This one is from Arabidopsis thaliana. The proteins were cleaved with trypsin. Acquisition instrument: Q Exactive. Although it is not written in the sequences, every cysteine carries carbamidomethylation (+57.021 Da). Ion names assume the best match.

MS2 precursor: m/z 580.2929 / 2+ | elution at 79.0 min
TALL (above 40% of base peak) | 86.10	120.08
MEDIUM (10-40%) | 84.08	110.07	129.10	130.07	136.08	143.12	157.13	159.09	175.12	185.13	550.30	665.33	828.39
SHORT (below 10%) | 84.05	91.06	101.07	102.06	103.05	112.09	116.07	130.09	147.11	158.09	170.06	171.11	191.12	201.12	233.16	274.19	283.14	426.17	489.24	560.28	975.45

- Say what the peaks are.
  {"y1 +R": 175.12, "y4 +FLD": 550.30, "y5 +D": 665.33, "y6 +Y": 828.39, "y7 +F": 975.45, "b2 +LA": 185.13, "y1-NH3": 158.09, "a2": 157.13, "FYD internal": 426.17, "Imm-L/I": 86.10, "Imm-R-NH3": 112.09, "Imm-F": 120.08, "Imm-Y": 136.08}

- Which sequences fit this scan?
  LAFYDFLDR
Estimated confidence: 99%

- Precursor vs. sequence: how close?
  The deviation from the calculated m/z of 580.2928 is +0.2 ppm.

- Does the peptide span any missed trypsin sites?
  Zero missed sites.

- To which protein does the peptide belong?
  Myosin-5 (XI-1, Q39160), residues 668 to 676 (shared; other genes: 3).

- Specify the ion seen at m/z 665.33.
  m/z 665.33: y5, the last 5 residues (DFLDR), charge 1+.